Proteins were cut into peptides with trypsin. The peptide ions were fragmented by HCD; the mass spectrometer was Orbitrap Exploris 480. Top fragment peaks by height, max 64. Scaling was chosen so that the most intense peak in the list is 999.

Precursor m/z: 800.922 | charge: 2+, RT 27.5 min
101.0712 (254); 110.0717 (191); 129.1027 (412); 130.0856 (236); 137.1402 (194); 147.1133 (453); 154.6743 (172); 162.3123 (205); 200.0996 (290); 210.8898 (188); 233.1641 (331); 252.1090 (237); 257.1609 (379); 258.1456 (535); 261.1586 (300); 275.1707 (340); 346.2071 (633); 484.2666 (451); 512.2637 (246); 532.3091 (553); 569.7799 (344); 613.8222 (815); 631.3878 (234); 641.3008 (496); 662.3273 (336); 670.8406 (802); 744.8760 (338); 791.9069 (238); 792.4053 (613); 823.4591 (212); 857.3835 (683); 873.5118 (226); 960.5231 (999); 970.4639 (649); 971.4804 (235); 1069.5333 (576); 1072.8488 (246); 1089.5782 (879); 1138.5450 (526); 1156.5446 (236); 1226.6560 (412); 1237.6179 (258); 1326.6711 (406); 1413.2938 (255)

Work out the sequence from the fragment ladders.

Precursor neutral mass is 1599.829 Da (m/z 800.922, charge state 2+).

Stepping through the y ions from the C-terminus, beginning from water plus a proton (19.018):
y1 147.1133: +128.0955 = K
y2 275.1707: +128.0574 = Q
y3 346.2071: +71.0364 = A
y5 532.3091: +186.1020 = a gap that could be S + V
y6 631.3878: +99.0787 = V
y8 873.5118: +242.1240 = a gap that could be E + L/I, or K + N
y10 1089.5782: +216.0664 = a gap that could be D + T, or E + S
y11 1226.6560: +137.0778 = H
Delta mass, final y ion to intact peptide (MH+): 374.18 = a gap of unknown composition

For the b series, read from the N-terminus and start from a proton (1.007):
b2 261.1586: +260.1513 = a gap that could be F + L/I
b4 512.2637: +251.1051 = a gap that could be H + N
b5 641.3008: +129.0371 = E
b7 857.3835: +216.0827 = a gap that could be C + L/I, or D + T, or E + S
b8 970.4639: +113.0804 = L/I
b9 1069.5333: +99.0694 = V
b? 1326.6711: +257.1378 = a gap that could be E + K, or R + T
Difference between MH+ less water and the last b ion: 256.16 = a gap that could be K + Q

Across the two ladders, b 261.1586 to the complement of y 1226.6560: 114.03 = N
Across the two ladders, b 641.3008 to the complement of y 873.5118: 87.03 = S
Across the two ladders, b 857.3835 to the complement of y 873.5118: 129.05 = E

Sequence with mass gaps: [gap 260.1513]NHESELV[gap 186.1020]AQK. I and L are not distinguished.

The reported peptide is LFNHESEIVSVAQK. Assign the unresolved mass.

260.1513 = LF (calculated 260.152)
186.1020 = SV (calculated 186.100)
Whole peptide: calculated 1599.826 Da, measured 1599.829.

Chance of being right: 0.99
Peak identities:
101.0712	imm Q
110.0717	imm H
129.1027	y1-18
130.0856	y1-17
147.1133	y1
233.1641	a2
252.1090	internal NH
257.1609	y2-18
258.1456	y2-17
261.1586	b2
275.1707	y2
346.2071	y3
484.2666	a4
512.2637	b4
532.3091	y5
569.7799	b10-18^2
613.8222	y11^2
631.3878	y6
641.3008	b5
662.3273	y12-17^2
670.8406	y12^2
791.9069	prec-18^2
792.4053	prec-17^2
857.3835	b7
873.5118	y8
960.5231	y9
970.4639	b8
1069.5333	b9
1089.5782	y10
1138.5450	b10-18
1156.5446	b10
1226.6560	y11
1237.6179	b11-18
1326.6711	b12